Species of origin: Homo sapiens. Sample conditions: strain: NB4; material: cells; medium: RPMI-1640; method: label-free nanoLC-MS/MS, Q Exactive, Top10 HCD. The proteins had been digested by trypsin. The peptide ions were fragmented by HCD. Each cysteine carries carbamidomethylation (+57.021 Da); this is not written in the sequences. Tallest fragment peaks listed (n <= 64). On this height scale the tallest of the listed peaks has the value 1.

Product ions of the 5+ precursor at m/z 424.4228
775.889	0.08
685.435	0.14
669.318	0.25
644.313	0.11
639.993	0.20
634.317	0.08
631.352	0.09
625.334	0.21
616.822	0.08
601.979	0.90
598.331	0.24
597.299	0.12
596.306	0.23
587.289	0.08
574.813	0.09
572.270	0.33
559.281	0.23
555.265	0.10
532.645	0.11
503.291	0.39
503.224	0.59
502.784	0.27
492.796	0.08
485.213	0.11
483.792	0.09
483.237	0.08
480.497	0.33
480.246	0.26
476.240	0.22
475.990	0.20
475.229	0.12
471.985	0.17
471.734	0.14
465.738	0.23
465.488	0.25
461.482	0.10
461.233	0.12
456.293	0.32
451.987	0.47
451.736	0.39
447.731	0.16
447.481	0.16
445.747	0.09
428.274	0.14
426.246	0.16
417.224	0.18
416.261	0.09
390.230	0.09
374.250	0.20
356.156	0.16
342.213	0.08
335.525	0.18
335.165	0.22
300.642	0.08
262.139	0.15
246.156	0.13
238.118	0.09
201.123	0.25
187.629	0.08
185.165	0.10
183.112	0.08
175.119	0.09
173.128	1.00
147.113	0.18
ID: SLNPRWDGERLYQEARK
Confidence: secure
Mods: none
Monoisotopic mass: 2117.0766 Da
Mass error: +0.5 ppm
From protein: Myeloperoxidase (MPO, P05164)
Location: 432-448
Order not shown by the fragments: S1-L2, P4-R5, W6-D7, G8-Y12, A15-R16
Fragment matches: 147.11 -> y1, 173.13 -> a2, 183.11 -> b2-H2O, 187.63 -> y3++, 201.12 -> b2, 374.25 -> y3, 417.22 -> y10+++, 503.29 -> y4, 555.27 -> int PRWD, 597.30 -> b10-H2O++, 601.98 -> y14+++, 616.82 -> y10-NH3++, 625.33 -> y10++, 631.35 -> y5, 639.99 -> y15+++, 775.89 -> y12++